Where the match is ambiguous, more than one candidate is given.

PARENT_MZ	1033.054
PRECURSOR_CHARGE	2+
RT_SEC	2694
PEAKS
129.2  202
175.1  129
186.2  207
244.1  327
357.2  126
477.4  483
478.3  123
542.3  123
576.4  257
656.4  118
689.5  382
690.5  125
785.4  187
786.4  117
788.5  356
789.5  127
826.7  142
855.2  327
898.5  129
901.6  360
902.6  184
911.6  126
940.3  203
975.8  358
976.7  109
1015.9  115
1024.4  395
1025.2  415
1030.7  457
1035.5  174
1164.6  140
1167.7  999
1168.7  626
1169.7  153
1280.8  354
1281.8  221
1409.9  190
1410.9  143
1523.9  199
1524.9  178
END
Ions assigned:
1167.7	y_11
1168.7	y_11 M+1
477.4	y_5
1030.7	y_10
1024.4	precursor-H2O^2
689.5	y_7
901.6	y_9
975.8	y_19^2
788.5	y_8
1280.8	y_12
244.1	b_3
855.2	y_16^2
576.4	y_6
1281.8	y_12 M+1
940.3	y_18^2
1523.9	y_14
1409.9	y_13
785.4	b_8
902.6	y_9 M+1
1524.9	y_14 M+1
1035.5	b_10
1410.9	y_13 M+1
826.7	y_15^2
1164.6	b_11
175.1	y_1
898.5	b_9
789.5	y_8 M+1
911.6	y_17^2
357.2	b_4
690.5	y_7 M+1
478.3	y_5 M+1
542.3	b_6
656.4	b_7
786.4	b_8 M+1
Match: DAGLGKNEIHEIVLVGGSTR
How sure: very high, 99%
Explained intensity: 88%; Bond coverage: 16 of 19; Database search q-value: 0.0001; Protein: Heat shock protein 70 (A0A913Y9W6); Protein positions: 323-342; Observed mass: 2064.093 Da; Stretches of unproven order: G16-T19

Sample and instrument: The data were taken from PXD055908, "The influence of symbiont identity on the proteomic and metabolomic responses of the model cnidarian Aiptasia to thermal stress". The sample comes from Exaiptasia diaphana. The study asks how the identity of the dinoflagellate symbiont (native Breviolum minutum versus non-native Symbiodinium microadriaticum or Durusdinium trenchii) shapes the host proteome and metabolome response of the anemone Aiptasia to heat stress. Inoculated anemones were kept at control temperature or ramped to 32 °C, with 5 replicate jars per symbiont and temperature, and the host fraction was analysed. Protease for the digest: trypsin. Peptides were fragmented with HCD and the spectra were recorded on Orbitrap Fusion Lumos. Low-resolution MS/MS; allow 0.5 m/z on fragment masses.